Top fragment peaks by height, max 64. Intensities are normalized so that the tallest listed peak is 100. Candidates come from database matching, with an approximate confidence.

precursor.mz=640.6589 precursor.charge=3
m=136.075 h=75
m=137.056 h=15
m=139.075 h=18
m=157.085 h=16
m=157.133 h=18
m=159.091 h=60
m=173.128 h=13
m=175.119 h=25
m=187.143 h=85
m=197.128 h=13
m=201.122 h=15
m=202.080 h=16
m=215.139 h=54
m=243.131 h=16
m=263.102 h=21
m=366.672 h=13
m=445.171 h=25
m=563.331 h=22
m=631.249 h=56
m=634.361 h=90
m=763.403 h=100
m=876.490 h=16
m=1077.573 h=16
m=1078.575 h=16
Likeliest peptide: [-17.0265]-QAFDWVLSNIEAQFLR (almost certain, 99%)
PTMs: cyclisation to pyroglutamate on the N-terminus | Elemental formula: C90H130N22O25 | Mass error: -1.5 ppm | Explained intensity: 69% | Cleavages seen: 8 of 15 | Precursor neutral mass: 1918.955 Da | Order taken from the database: Q1-D4, V6-L7, S8-N9, Q13-L15
Identified fragments:
- Imm-W, 159.091
- internal LS-CO, 173.128
- y1, 175.119
- internal LS, 201.122
- internal SN, 202.080
- internal IE-CO, 215.139
- internal IE, 243.131
- internal FD, 263.102
- b4, 445.171
- y4, 563.331
- b5, 631.249
- y5, 634.361
- y6, 763.403
- y7, 876.490
- y9, 1077.573
- y9 iso1, 1078.575

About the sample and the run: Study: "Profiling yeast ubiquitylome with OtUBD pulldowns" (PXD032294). Source species: Saccharomyces cerevisiae. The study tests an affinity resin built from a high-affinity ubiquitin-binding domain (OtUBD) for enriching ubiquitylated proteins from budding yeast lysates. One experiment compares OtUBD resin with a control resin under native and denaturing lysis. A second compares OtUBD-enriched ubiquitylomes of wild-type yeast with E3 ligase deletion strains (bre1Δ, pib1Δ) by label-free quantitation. Recorded for this sample: material: whole cell lysate, affinity pulldown eluate; medium: YPD; time: mid-exponential phase. The protein sample was treated with trypsin for digestion. MS used: Q Exactive.